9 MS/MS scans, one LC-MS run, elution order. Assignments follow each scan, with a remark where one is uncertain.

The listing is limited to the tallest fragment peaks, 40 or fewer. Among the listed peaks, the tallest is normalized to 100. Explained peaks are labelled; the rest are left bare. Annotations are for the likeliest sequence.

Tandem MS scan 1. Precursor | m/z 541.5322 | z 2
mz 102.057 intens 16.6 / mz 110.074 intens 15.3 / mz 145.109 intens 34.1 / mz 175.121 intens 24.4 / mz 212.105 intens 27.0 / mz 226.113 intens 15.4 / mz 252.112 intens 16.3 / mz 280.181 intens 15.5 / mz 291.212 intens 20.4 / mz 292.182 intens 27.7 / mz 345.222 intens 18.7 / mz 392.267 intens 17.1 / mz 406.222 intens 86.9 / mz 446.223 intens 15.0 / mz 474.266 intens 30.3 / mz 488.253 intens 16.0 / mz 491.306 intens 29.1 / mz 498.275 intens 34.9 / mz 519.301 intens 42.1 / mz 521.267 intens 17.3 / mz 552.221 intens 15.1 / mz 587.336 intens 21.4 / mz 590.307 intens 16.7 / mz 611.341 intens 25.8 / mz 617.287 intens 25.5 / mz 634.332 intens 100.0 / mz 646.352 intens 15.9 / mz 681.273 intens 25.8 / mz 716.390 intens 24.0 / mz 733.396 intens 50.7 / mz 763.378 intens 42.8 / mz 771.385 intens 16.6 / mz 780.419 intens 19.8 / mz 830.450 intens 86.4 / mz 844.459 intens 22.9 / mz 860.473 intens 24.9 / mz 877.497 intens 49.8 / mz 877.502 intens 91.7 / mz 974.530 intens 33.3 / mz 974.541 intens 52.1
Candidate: no peptide assigned
Observed mass: 1081.050 Da

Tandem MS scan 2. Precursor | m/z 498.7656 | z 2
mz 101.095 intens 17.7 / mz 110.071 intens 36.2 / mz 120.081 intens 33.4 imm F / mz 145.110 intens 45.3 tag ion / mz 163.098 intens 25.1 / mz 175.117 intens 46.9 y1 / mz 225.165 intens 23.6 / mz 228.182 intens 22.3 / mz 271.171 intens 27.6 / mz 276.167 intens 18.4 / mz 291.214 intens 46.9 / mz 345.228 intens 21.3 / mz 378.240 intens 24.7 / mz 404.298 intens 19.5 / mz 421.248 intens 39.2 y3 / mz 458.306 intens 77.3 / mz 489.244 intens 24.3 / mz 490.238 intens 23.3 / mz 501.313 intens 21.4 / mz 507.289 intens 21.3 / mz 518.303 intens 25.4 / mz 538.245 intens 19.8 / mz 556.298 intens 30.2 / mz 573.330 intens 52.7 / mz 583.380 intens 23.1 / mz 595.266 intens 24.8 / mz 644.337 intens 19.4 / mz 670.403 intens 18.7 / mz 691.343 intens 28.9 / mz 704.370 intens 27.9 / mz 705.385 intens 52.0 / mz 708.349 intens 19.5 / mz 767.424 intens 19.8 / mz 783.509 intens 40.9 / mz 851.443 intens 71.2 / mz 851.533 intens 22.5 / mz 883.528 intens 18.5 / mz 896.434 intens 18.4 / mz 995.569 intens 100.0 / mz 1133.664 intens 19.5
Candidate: [+144.1021]-YGGPGFVR
Estimated confidence: very low
Lower-ranked matches: [+144.1021]-MLC[+45.9877]GLLR picked at isotope +1 [very low]
Observed mass: 995.517 Da

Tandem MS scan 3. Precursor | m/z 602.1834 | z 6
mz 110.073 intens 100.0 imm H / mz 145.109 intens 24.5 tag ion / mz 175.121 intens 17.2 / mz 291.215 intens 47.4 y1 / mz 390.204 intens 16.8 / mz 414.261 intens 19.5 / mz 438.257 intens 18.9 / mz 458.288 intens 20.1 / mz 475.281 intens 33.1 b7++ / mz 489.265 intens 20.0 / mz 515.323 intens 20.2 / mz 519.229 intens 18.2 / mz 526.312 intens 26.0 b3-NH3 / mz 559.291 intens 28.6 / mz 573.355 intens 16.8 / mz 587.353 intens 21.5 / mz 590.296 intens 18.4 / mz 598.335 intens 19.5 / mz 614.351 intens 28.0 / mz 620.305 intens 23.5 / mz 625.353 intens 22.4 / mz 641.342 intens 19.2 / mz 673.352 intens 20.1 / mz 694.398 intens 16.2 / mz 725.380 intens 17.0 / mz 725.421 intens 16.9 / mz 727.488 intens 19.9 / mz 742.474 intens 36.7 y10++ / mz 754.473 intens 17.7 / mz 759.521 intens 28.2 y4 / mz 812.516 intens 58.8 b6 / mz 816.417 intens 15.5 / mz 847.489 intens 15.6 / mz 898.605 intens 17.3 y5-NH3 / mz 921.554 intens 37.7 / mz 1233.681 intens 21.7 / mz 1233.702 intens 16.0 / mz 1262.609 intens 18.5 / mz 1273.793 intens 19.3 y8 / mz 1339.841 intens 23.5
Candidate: [+144.1021]-IREVLGHLAQAHPEYEHPLMQVRPVK[+144.1021]K[+144.1021]
Estimated confidence: low
Observed mass: 3607.057 Da

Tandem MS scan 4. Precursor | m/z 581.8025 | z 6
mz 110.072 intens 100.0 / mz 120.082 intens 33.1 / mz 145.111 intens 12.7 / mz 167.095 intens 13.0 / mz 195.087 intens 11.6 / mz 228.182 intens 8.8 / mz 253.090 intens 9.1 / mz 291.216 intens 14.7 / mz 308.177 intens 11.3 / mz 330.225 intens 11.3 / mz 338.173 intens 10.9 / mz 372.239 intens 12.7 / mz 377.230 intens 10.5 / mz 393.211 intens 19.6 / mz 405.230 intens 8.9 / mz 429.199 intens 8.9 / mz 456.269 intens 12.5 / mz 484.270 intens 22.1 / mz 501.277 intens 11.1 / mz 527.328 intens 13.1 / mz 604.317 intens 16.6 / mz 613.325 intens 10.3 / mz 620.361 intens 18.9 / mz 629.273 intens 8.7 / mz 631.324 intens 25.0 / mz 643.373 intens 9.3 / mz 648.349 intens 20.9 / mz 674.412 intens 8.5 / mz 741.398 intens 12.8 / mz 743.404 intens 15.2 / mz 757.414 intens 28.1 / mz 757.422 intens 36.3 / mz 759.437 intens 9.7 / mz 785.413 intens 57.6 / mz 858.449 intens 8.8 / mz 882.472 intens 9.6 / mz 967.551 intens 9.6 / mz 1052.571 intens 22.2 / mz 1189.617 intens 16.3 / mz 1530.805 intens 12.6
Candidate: no peptide assigned
Observed mass: 3484.771 Da

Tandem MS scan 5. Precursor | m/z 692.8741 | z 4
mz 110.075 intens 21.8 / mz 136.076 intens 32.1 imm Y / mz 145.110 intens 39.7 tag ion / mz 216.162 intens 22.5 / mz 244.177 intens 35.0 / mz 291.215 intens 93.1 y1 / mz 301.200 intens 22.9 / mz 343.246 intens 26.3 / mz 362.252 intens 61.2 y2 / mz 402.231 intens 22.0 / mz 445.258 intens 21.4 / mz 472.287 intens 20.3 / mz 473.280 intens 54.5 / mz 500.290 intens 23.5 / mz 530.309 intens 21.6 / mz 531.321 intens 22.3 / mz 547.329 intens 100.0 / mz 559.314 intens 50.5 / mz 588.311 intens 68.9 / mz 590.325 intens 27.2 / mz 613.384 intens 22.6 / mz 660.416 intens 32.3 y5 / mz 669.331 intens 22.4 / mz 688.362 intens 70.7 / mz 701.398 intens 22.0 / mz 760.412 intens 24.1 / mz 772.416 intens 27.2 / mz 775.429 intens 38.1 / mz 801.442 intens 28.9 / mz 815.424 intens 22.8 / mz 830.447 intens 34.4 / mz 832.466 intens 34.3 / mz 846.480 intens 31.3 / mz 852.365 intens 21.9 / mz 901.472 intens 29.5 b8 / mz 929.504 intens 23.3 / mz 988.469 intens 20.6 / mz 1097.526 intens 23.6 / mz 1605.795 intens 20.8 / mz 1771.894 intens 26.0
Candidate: [+144.1021]-TEITPSGAM[+15.9949]LTYRRNAWNIAAK[+144.1021]
Estimated confidence: fairly high
Source protein: ParB-like N-terminal domain-containing protein (A4H96_01360, A0A179BQD3); Location: 372-393; Observed mass: 2767.467 Da; Order not fixed by the main ion series: T1-A8, M9-W17, N18-A20
Likely co-fragmented peptide: [+144.1021]-VVSEEIGM[+15.9949]K[+144.1021]LESTTLADLGQAK[+144.1021], 4+, precursor 692.63. Ions: b2 (343.246), y4 (547.329), b5 (688.362), b6 (801.442), y7 (846.480)

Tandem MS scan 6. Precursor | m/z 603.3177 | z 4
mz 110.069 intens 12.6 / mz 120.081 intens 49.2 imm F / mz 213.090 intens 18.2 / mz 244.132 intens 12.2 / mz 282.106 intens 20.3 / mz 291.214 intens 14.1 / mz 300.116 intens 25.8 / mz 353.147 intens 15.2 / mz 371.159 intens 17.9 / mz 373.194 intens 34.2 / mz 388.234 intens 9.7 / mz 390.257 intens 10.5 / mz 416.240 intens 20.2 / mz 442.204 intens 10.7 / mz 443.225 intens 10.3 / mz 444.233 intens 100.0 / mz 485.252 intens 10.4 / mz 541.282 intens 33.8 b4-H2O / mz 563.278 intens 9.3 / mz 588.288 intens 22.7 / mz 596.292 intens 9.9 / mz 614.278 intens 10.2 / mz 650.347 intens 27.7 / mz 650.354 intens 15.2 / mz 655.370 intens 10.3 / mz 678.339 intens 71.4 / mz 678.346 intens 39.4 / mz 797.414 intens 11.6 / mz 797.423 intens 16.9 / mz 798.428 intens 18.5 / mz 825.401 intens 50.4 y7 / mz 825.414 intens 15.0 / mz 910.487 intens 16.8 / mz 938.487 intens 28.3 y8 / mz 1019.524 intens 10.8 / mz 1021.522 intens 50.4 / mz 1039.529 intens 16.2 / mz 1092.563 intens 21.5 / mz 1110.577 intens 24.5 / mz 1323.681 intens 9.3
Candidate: [+144.1021]-EDVAALRAAGVGAFLVGEAFM[+15.9949]R
Estimated confidence: low
Observed mass: 2409.242 Da

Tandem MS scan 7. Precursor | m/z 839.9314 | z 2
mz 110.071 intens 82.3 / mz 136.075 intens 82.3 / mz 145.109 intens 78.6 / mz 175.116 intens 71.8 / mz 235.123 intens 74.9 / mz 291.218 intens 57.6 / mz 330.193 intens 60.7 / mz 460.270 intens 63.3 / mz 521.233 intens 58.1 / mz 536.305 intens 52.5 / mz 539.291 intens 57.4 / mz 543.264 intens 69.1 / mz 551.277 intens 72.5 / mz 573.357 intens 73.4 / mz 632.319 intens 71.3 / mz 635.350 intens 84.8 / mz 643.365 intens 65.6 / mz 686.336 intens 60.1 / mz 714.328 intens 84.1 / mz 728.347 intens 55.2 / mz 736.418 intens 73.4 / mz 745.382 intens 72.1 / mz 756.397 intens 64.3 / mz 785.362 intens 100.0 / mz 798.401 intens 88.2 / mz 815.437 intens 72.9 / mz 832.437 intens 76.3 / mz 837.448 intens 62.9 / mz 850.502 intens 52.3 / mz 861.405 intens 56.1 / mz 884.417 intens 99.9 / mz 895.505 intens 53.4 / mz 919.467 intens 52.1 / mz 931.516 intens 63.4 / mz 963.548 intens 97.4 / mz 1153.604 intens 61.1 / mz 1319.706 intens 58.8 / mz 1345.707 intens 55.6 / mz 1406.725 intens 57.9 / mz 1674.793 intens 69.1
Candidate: not identified
Observed mass: 1677.848 Da

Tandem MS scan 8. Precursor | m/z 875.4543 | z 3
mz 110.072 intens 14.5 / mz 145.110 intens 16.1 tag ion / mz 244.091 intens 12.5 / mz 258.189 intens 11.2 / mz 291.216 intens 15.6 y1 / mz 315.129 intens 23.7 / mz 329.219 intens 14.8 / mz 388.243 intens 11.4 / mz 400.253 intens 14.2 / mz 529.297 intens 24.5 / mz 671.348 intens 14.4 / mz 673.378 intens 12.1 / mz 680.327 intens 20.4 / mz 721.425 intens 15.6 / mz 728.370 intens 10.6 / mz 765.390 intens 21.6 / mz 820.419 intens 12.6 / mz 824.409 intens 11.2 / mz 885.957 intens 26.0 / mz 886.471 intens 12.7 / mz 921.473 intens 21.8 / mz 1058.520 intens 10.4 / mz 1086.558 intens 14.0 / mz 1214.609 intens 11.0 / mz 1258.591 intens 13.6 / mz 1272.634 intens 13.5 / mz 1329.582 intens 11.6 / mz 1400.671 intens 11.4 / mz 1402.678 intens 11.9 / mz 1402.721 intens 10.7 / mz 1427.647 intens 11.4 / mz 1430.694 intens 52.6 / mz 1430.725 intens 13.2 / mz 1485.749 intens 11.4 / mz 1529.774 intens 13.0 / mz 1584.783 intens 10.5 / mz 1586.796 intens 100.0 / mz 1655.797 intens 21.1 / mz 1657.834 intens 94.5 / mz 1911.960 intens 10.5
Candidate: [+144.1021]-DYLDIDAQLLLDDPPEYVTK[+144.1021]
Estimated confidence: low
Lower-ranked matches: [+144.1021]-PSAWAEMLIEGVGLAHFGADHK[+144.1021] [very low]
Observed mass: 2623.341 Da

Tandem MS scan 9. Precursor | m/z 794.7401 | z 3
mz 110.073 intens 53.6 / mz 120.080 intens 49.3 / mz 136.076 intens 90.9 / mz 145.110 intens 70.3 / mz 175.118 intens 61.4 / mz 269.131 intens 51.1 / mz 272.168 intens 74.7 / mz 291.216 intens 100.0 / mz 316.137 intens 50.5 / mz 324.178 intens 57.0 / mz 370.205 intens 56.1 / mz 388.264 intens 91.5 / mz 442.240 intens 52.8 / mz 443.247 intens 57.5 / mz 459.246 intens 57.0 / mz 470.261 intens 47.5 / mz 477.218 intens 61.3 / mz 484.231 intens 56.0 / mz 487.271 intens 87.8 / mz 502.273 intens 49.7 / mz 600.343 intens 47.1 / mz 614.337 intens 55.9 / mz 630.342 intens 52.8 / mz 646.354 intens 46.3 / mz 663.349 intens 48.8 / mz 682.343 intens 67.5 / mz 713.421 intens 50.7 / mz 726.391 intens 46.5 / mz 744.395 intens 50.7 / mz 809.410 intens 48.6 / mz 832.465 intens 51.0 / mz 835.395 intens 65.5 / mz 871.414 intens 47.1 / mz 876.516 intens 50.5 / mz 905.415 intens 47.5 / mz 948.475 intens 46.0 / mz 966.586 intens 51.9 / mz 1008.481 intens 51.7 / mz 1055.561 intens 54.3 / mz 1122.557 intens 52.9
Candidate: none found
Observed mass: 2381.198 Da

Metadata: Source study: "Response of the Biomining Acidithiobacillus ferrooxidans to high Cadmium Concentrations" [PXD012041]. The origin of the sample is Acidithiobacillus ferrooxidans ATCC 53993. Sample details: strain: ATCC 53993; material: cells; itraq mix: control (114), adapted to 100 mM CdSO4 (115), 60 min shock in 75 mM CdSO4 (116). The proteins underwent trypsin digestion. Spectrometer: TripleTOF 5600.